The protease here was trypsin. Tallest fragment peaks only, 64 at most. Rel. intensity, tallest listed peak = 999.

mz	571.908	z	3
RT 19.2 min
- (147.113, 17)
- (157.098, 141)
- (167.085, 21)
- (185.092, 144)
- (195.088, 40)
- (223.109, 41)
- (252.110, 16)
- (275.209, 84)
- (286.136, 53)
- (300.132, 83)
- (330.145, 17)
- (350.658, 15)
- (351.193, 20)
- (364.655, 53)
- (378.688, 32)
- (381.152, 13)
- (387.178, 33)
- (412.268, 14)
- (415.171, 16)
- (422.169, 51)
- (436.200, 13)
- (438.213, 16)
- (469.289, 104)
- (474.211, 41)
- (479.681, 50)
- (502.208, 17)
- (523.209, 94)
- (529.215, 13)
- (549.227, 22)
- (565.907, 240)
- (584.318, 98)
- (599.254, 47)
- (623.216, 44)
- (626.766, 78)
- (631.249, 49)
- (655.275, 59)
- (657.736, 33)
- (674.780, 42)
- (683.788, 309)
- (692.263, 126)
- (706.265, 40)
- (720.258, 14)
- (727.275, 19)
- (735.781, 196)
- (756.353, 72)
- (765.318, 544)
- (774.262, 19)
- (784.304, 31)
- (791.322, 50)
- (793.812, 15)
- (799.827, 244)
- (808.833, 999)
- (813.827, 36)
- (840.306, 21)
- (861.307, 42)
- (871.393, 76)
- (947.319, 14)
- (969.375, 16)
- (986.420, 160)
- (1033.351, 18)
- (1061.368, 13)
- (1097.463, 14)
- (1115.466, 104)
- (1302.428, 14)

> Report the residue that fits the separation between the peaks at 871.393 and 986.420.
A difference of 115.027 is observed; it matches aspartate (D), residue mass 115.027.

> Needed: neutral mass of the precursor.
Mass (neutral) 1712.702 Da, computed as (m/z − 1.00728) × 3.

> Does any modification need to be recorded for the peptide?
No.

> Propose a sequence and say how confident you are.
PSYGGHEDDGDDGHKK
Probability correct: 99%

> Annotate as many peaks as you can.
  147.113 y(1)
  157.098 a(2)
  185.092 b(2)
  195.088 int. GH
  252.110 int. GGH
  275.209 y(2)
  300.132 b(6)++
  330.145 b(3)-H2O
  364.655 b(7)++
  378.688 y(7)++
  381.152 int. GGHE
  412.268 y(3)
  415.171 int. YGGH
  422.169 b(8)++
  436.200 y(8)++
  438.213 int. DGHK
  469.289 y(4)
  479.681 b(9)++
  549.227 y(10)-H2O++
  565.907 precursor-H2O+++
  584.318 y(5)
  599.254 b(6)
  623.216 b(12)++
  626.766 y(11)++
  655.275 y(12)++
  674.780 y(13)-H2O++
  683.788 y(13)++
  720.258 b(14)++
  765.318 y(14)++
  784.304 b(15)++
  799.827 y(15)-H2O++
  808.833 y(15)++
  871.393 y(8)
  986.420 y(9)
  1097.463 y(10)-H2O
  1115.466 y(10)

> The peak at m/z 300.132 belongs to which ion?
It is b(6)++ at m/z 300.132: the first 6 residues (PSYGGH), charge 2+.

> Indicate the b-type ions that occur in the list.
b2, b6, b7, b8, b9, b12, b14 and b15.